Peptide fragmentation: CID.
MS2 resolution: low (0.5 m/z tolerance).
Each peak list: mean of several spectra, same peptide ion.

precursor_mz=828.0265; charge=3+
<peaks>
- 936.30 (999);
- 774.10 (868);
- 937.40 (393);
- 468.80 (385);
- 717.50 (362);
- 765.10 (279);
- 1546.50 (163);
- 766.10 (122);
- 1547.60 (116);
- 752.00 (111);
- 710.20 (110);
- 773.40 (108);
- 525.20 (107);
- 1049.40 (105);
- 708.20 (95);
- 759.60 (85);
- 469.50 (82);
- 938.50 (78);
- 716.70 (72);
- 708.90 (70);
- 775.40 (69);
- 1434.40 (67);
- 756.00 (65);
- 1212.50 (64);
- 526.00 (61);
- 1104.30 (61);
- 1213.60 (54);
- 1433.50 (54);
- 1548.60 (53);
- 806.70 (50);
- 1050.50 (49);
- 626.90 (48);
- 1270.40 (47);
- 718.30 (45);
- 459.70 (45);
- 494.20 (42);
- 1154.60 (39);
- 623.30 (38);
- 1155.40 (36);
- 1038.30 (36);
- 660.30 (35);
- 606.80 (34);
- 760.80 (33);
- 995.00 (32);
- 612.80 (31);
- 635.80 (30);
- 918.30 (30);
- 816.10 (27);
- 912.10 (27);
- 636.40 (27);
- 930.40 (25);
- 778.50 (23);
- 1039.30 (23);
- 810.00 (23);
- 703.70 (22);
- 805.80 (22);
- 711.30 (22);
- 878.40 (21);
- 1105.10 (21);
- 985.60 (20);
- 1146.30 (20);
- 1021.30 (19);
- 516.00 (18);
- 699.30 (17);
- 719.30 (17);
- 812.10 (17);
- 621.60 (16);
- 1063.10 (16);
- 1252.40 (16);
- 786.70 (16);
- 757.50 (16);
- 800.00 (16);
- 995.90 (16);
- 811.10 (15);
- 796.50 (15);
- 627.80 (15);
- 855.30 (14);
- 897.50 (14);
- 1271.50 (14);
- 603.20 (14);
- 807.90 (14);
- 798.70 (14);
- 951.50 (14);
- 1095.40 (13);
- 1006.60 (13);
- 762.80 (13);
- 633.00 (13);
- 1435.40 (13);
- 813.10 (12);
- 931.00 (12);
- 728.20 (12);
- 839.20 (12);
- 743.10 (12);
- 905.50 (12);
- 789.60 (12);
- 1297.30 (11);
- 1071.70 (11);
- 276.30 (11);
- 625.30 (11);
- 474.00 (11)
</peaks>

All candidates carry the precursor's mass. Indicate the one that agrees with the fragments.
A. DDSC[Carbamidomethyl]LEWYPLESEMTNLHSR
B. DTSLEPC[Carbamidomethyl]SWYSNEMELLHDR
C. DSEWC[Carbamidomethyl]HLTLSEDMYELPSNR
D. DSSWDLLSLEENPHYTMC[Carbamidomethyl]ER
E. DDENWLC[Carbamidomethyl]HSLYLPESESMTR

E, namely DDENWLC[Carbamidomethyl]HSLYLPESESMTR.

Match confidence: very high, 99%
Explained peaks:
y4	494.20
y5	623.30
y6	710.20
y8	936.30
y8^2	468.80
y9	1049.40
y9^2	525.20
y10	1212.50
y10^2	606.80
y13^2	775.40
b10	1270.40
b10^2	635.80
b11	1433.50
b11^2	717.50
b12	1546.50
b12^2	774.10
b15^2	930.40
b16^2	995.00
b17^2	1038.30
b19^2	1154.60
y8-18	918.30
b11-18^2 or y17^3	708.20
b12-18^2 or b12-17^2	765.10
y6+i	711.30
y8+i	937.40
y9+i	1050.50
y10+i	1213.60
b10+i	1271.50
b12+i	1547.60